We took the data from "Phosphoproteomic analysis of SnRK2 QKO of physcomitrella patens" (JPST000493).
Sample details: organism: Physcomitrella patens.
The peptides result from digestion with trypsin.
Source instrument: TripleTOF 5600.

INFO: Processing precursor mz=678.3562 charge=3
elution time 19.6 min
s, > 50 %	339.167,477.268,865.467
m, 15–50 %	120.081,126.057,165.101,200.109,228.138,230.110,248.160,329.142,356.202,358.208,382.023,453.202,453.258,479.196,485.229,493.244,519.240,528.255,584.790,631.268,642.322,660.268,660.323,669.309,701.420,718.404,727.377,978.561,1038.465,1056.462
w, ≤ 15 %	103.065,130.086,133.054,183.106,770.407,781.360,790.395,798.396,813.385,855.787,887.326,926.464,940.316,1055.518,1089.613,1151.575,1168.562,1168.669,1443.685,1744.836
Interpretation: EINLQEAQEIFQLTQTK [confident]
PTMs: none | Precursor error: -0.4 ppm | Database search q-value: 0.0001 | Precursor neutral mass: 2032.047 Da | Order not fixed by the main ion series: E1-E6, T14-Q15, T16-K17
Fragment assignments:
ion	m/z
imm F	120.081
y1-NH3	130.086
y2	248.160
b3-H2O	339.167
y3-H2O	358.208
y4	477.268
y6	718.404
b6	727.377
a7	770.407
b7-NH3	781.360
b7	798.396
y7	865.467
b8	926.464
y8	978.561
b9-NH3	1038.465
b9	1055.518
y9-H2O	1089.613
b10-NH3	1151.575
b10	1168.562
b12	1443.685